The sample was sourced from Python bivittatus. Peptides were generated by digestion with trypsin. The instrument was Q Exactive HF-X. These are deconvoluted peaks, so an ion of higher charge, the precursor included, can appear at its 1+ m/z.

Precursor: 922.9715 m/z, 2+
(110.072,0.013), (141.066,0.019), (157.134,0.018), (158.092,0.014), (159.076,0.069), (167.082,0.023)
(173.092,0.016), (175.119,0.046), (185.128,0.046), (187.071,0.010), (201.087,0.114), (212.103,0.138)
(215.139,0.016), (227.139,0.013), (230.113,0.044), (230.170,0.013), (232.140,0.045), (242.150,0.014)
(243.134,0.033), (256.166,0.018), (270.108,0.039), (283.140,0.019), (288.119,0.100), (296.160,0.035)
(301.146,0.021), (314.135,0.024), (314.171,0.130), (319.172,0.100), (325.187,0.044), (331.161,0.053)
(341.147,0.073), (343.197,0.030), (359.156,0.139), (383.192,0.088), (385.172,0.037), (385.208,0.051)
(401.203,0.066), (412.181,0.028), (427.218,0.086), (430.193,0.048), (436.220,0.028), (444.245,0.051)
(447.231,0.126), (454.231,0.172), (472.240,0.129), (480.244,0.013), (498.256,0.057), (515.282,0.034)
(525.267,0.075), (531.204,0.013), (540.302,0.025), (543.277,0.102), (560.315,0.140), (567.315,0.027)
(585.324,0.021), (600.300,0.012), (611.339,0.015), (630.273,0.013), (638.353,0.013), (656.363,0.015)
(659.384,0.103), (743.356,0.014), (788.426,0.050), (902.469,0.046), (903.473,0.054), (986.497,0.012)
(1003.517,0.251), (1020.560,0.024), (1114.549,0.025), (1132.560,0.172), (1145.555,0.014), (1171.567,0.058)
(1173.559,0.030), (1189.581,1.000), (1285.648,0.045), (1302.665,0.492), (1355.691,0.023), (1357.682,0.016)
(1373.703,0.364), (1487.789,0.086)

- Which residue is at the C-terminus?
  Arginine, R.

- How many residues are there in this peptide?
  Residue count: 18.

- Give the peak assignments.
  175.119 y1 +R, 232.140 y2 +G, 319.172 y3 +S, 447.231 y4 +Q, 560.315 y5 +I, 659.384 y6 +V, 788.426 y7 +E, 902.469 y8 +N, 1003.517 y9 +T, 1132.560 y10 +E, 1189.581 y11 +G, 1302.665 y12 +L, 1373.703 y13 +A, 159.076 b2 +AS, 230.113 b3 +A, 359.156 b4 +E, 472.240 b5 +L, 543.277 b6 +A, 656.363 b7 +L, 158.092 y1-NH3, 986.497 y9-NH3, 1114.549 y10-H2O, 1171.567 y11-H2O, 1355.691 y13-H2O, 141.066 b2-H2O, 212.103 b3-H2O, 341.147 b4-H2O, 454.231 b5-H2O, 525.267 b6-H2O, 638.353 b7-H2O, 331.161 a4, 444.245 a5, 515.282 a6, 157.134 int. LA-CO, 173.092 int. AE-CO, 185.128 int. LA, 187.071 int. GE, 201.087 int. AE, 215.139 int. EL-CO, 242.150 int. IQ, 243.134 int. EL, 270.108 int. SAE-H2O, 288.119 int. SAE, 296.160 int. AEL-H2O, 314.171 int. AEL, 385.208 int. AELA, 401.203 int. SAEL

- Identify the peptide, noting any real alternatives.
  ASAELALGETNEVIQSGR (0.99)

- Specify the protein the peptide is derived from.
  Aspartate aminotransferase (GOT2, A0A9F2R7H5), residues 102 to 119.

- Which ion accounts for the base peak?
  The peak at m/z 1189.581 is y11: the last 11 residues (GETNEVIQSGR), charge 1+.

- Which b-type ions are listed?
  b2, b3, b4, b5, b6 and b7.